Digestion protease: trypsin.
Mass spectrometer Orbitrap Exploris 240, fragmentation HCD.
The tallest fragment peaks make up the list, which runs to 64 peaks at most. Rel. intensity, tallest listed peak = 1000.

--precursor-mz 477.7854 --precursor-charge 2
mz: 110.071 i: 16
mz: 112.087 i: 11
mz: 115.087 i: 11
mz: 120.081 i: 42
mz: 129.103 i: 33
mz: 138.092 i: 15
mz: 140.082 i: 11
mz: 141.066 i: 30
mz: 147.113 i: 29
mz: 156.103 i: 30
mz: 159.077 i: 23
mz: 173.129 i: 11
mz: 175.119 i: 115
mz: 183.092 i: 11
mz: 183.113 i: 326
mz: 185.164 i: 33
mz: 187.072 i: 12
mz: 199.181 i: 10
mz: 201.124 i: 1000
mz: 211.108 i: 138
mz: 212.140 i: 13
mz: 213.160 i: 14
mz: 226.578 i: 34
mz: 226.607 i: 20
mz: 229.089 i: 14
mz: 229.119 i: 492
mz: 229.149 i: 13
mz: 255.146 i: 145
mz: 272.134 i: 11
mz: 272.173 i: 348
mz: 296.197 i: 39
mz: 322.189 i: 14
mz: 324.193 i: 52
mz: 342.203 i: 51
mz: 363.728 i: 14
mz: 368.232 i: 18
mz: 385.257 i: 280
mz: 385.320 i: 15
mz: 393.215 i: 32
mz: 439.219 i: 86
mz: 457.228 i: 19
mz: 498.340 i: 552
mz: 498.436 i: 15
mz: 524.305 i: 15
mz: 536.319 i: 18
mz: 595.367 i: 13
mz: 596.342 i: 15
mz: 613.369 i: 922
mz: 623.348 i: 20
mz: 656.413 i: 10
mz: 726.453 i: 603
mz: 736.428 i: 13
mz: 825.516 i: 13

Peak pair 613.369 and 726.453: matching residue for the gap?
The distance between the peaks is 113.084, which fits the residue mass of leucine or isoleucine (L/I), 113.084.

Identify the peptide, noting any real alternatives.
EVIDIIPR (99%)

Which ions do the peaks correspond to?
175.119 [y1]; 272.173 [y2]; 385.257 [y3]; 498.340 [y4]; 613.369 [y5]; 726.453 [y6]; 363.728 [y6 2+]; 825.516 [y7]; 229.119 [b2]; 342.203 [b3]; 457.228 [b4]; 255.146 [y2-NH3]; 368.232 [y3-NH3]; 596.342 [y5-NH3]; 211.108 [b2-H2O]; 324.193 [b3-H2O]; 439.219 [b4-H2O]; 201.124 [a2]; 185.164 [internal VI-CO]; 213.160 [internal VI]; 112.087 [immonium R-NH3]

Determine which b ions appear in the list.
b2, b3 and b4.

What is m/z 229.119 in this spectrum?
The peak at m/z 229.119 is assigned to b2, which represents the first 2 residues (EV), charge 1+.

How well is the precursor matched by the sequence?
We calculate m/z 477.7846, so the error is +1.7 ppm.